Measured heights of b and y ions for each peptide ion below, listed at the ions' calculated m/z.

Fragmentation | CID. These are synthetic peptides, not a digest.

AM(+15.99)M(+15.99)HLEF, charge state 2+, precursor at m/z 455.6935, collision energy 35
166.09 43 y1
219.08 5 b2
295.13 7 y2
308.63 3 b5^2+
373.15 100 b6^2+
408.21 3 y3
420.17 10 y6^2+
503.17 9 b4
545.27 3 y4
616.26 26 b5
692.31 17 y5
745.30 95 b6
839.34 1 y6

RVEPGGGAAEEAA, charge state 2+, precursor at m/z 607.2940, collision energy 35
256.18 1 b2
385.22 20 b3
419.18 1 y4
462.73 2 b10^2+
490.21 2 y5
527.25 21 b11^2+
539.29 1 b5
562.77 100 b12^2+
724.37 4 b8
795.41 5 b9
829.37 21 y10
924.45 6 b10
958.41 2 y11
1053.50 6 b11

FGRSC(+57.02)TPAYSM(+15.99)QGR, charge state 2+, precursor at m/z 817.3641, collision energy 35
360.20 14 y3
361.20 42 b3
448.23 17 b4
507.23 8 y4
513.74 14 y9^2+
520.73 6 b9^2+
594.27 28 y5
608.26 25 b5
637.77 3 b11^2+
701.80 19 b12^2+
709.31 61 b6
715.32 22 y12^2+
730.31 19 b13^2+
743.83 17 y13^2+
757.33 67 y6
806.36 6 b7
828.37 6 y7
877.40 42 b8
925.42 100 y8
1026.47 25 y9
1040.46 75 b9
1127.49 28 b10
1186.50 17 y10
1273.53 39 y11
1274.53 39 b11
1402.59 8 b12
1459.61 19 b13

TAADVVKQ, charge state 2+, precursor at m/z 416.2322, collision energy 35
147.08 16 y1
173.09 41 b2
244.13 12 b3
275.17 19 y2
330.19 7 y6^2+
343.20 3 b7^2+
359.16 13 b4
365.71 3 y7^2+
374.24 26 y3
458.22 18 b5
473.31 14 y4
557.29 27 b6
588.34 26 y5
659.37 100 y6
685.39 27 b7
730.41 3 y7

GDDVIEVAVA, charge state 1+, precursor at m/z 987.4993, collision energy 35
629.28 2 b6
700.42 2 y7
728.35 12 b7
799.38 29 b8
898.45 100 b9

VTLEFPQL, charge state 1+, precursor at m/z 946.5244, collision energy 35
357.21 100 y3
443.25 2 b4
504.28 31 y4
590.32 21 b5
633.32 4 y5
687.37 8 b6
746.41 7 y6
815.43 20 b7
847.46 2 y7

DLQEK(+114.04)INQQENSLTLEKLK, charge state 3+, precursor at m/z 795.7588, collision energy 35
229.12 1 b2
260.20 2 y2
357.18 5 b3
388.29 5 y3
422.78 1 y7^2+
466.29 3 y8^2+
486.22 8 b4
517.33 6 y4
523.32 7 y9^2+
542.28 1 b8^2+
587.84 8 y10^2+
606.30 2 b9^2+
630.42 10 y5
651.87 5 y11^2+
670.83 4 b10^2+
715.90 11 y12^2+
727.85 3 b11^2+
728.36 13 b5
731.47 26 y6
771.36 6 b12^2+
772.92 91 y13^2+
827.91 1 b13^2+
829.46 30 y14^2+
841.44 13 b6
844.55 10 y7
878.43 3 b14^2+
931.58 8 y8
934.97 2 b15^2+
950.53 63 y15^2+
955.48 4 b7
999.49 3 b16^2+
1015.05 100 y16^2+
1045.63 14 y9
1063.54 3 b17^2+
1079.08 29 y17^2+
1083.54 5 b8
1120.08 7 b18^2+
1174.67 7 y10
1211.60 1 b9
1302.73 3 y11
1340.64 1 b10

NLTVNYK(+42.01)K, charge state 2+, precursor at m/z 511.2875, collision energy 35
228.13 31 b2
317.22 2 y2
329.18 11 b3
397.72 1 y6^2+
428.25 2 b4
454.27 5 y7^2+
480.28 5 y3
542.29 2 b5
594.32 19 y4
693.39 27 y5
705.36 1 b6
794.44 100 y6
875.46 5 b7

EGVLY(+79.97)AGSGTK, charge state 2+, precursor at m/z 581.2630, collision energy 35
187.07 4 b2
286.14 11 b3
305.18 4 y3
382.15 2 y7^2+
392.21 6 y4
399.22 4 b4
438.70 70 y8^2+
449.24 29 y5
488.23 21 y9^2+
516.74 2 y10^2+
520.27 100 y6
642.25 7 b5
713.29 2 b6
763.30 97 y7
770.31 1 b7
876.39 47 y8
975.45 2 y9
1015.41 1 b10

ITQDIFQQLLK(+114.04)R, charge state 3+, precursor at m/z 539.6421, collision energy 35
175.12 7 y1
209.13 1 y2^2+
215.14 11 b2
265.67 2 y3^2+
322.22 4 y4^2+
343.20 3 b3
386.25 2 y5^2+
417.26 26 y2
450.27 13 y6^2+
458.22 9 b4
523.81 33 y7^2+
530.34 100 y3
571.31 17 b5
580.35 2 y8^2+
637.86 15 y9^2+
643.42 22 y4
701.89 65 y10^2+
718.38 11 b6
721.90 6 b11^2+
752.42 38 y11^2+
771.48 9 y5
846.44 3 b7
899.54 2 y6
974.49 7 b8
1087.58 5 b9

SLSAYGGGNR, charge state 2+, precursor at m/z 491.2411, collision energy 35
175.12 8 y1
201.12 31 b2
230.62 8 y5^2+
288.16 23 b3
289.16 21 y2
312.15 7 y6^2+
346.18 9 y3
359.19 12 b4
391.18 35 y8^2+
403.20 21 y4
447.73 14 y9^2+
460.23 96 y5
522.26 20 b5
579.28 10 b6
623.29 52 y6
636.30 15 b7
693.32 5 b8
694.33 24 y7
781.36 100 y8
807.36 4 b9